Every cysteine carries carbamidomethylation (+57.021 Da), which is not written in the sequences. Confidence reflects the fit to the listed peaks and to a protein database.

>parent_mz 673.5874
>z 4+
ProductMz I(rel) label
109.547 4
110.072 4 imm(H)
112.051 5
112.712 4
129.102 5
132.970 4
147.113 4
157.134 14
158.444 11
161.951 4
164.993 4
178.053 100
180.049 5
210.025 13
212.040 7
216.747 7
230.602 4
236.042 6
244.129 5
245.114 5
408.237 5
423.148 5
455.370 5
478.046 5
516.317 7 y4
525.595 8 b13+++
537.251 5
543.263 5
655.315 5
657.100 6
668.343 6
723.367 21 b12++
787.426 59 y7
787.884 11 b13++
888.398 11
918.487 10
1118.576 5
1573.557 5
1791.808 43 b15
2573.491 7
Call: RTTKLHVHDENNECGIGDVVEIR
How sure: 60%
Measured neutral mass: 2690.320 Da

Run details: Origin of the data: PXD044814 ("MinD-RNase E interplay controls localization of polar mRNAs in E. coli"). Organism(s): Escherichia coli. The sample: strain: chi1488 (minicell-producing); material: minicells (cell poles); extract: anti-GFP pull-down of MS2-GFP-bound RNA, on-bead tryptic digest. Proteolysis was carried out with trypsin. Which instrument? Q Exactive Plus. These are deconvoluted peaks, so an ion of higher charge, the precursor included, can appear at its 1+ m/z.